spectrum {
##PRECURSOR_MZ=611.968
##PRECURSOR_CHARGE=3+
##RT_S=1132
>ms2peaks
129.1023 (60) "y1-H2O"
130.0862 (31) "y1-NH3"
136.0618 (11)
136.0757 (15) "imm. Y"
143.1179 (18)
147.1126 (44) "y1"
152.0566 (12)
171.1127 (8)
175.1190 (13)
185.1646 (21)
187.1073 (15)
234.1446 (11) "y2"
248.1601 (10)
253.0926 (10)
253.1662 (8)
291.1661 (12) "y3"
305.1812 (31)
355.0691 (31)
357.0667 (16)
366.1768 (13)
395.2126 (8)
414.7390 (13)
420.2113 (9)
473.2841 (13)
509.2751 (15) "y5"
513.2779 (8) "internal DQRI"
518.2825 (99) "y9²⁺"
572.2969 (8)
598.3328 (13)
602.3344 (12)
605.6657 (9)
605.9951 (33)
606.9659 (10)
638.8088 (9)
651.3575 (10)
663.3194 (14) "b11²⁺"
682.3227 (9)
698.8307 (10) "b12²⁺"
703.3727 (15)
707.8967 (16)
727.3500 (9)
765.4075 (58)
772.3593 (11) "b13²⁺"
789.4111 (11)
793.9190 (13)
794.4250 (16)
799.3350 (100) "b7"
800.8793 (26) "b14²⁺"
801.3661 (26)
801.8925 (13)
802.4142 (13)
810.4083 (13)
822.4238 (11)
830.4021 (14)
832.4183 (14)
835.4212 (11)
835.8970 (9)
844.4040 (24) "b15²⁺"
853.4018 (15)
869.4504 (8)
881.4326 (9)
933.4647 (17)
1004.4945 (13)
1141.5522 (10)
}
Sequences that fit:
#1 RSGYGYDQRIEAFGSK - probable
Modifications: none
Formula: C80H120N24O26
Calculated monoisotopic mass: 1832.8806 Da
Bond coverage: 6 of 15
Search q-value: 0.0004
Species: Caulobacter vibrioides
Residues the ladder does not order: R1-D7, Q8-E11
Likely interfering peptide: VIDHLLHATETEAVQR (3+, m/z 611.33): 175.1190 is y1; 473.2841 is y4; 703.3727 is y6; 832.4183 is y7; 933.4647 is y8; 1004.4945 is y9; 1141.5522 is y10

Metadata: Species: Caulobacter vibrioides NA1000. Experimental condition: strain: NA1000; material: cells; genotype: wild type; time: exponential phase; medium: PYE; extract: SCX fraction, IMAC phosphopeptide enrichment. Proteins were cut into peptides with trypsin. Which instrument and fragmentation? Q Exactive and HCD.